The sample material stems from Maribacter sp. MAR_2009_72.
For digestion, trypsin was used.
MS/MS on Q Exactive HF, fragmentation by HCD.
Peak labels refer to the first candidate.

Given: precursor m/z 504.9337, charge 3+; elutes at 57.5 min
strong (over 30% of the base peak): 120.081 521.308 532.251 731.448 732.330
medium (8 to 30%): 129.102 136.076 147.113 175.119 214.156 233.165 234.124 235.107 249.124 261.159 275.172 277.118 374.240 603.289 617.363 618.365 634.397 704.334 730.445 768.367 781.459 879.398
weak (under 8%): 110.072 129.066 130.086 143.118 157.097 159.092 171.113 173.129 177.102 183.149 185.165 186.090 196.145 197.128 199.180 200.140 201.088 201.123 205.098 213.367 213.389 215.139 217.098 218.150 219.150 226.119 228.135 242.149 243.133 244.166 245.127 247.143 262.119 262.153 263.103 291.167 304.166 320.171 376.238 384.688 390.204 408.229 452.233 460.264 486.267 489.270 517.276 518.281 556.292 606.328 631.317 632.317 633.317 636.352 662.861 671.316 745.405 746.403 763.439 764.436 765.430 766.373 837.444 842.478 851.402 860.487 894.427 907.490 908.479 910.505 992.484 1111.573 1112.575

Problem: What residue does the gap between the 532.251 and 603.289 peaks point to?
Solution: Measured gap 71.038 versus residue mass 71.037: a match to alanine (A).

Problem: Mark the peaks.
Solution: 120.081 (imm F) | 129.066 (int(GA)) | 129.102 (y1-H2O+) | 130.086 (y1-NH3+) | 136.076 (imm Y) | 147.113 (y1+) | 157.097 (int(VG)) | 200.140 (y2-H2O+) | 201.088 (int(AE)) | 201.123 (y2-NH3+) | 218.150 (y2+) | 219.150 (int(FV-CO)) | 228.135 (int(VGA)) | 247.143 (int(FV)) | 249.124 (int(EF-CO)) | 261.159 (y5++) | 275.172 (y3+) | 277.118 (int(EF)) | 304.166 (int(FVG)) | 320.171 (b2+) | 374.240 (y4+) | 390.204 (int(EFL)) | 408.229 (int(FLF)) | 521.308 (y5+) | 532.251 (b4+) | 603.289 (b5+) | 617.363 (y6-NH3+) | 634.397 (y6+) | 704.334 (a6+) | 732.330 (b6+) | 764.436 (y7-NH3+) | 781.459 (y7+) | 851.402 (a7+) | 879.398 (b7+) | 910.505 (y8+) | 992.484 (b8+)

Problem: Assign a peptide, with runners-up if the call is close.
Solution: RYPDAEFLFVGAK
Assignment confidence: 99%
Other contenders: nothing close

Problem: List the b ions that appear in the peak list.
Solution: b2, b4, b5, b6, b7 and b8.

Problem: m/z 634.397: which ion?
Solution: m/z: 634.397 | Ion: y6+ | Description: the last 6 residues (LFVGAK), charge 1+

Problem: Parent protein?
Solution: UDP-N-acetylglucosamine--N-acetylmuramyl-(pentapeptide) pyrophosphoryl-undecaprenol N-acetylglucosamine transferase (murG, A0ABY0U387, Maribacter dokdonensis), residues 30 to 42.